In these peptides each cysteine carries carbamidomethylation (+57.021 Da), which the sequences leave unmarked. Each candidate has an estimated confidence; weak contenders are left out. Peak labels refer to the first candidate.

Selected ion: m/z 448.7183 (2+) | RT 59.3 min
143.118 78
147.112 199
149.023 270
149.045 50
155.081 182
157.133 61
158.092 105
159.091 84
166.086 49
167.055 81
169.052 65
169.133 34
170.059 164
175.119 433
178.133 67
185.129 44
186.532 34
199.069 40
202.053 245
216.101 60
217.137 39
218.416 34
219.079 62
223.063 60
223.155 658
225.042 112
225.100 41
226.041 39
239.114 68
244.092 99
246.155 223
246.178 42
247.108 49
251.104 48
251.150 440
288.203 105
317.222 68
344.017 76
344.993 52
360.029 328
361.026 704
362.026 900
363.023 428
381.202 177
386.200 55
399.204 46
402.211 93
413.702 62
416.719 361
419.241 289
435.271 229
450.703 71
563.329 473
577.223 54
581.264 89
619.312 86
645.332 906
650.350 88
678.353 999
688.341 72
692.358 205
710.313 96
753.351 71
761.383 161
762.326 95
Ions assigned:
155.081  b2-CH4SO
158.092  y1-NH3
175.119  y1
219.079  b2
288.203  y2
416.719  parent-CH4SO++
435.271  y3
563.329  y4
678.353  y5
Peptide: AM[Oxidation]DQFLR 0.99
Molecular formula: C38H61N11O12S
Theoretical neutral mass: 895.4222 Da
Intensity explained: 25%
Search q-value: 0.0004
Order not shown by the fragments: A1-M2

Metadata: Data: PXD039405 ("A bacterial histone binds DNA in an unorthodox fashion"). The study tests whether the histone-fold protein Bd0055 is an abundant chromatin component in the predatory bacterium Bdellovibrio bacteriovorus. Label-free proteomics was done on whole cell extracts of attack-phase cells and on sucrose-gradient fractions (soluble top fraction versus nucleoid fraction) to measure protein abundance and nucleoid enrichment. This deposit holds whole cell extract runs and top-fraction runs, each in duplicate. Recorded for this sample: organism: Bdellovibrio bacteriovorus; material: cells; extract: whole cell extract; method: Q Exactive, HCD, 120 min gradient. Proteins were proteolysed with trypsin. Fragmentation = HCD.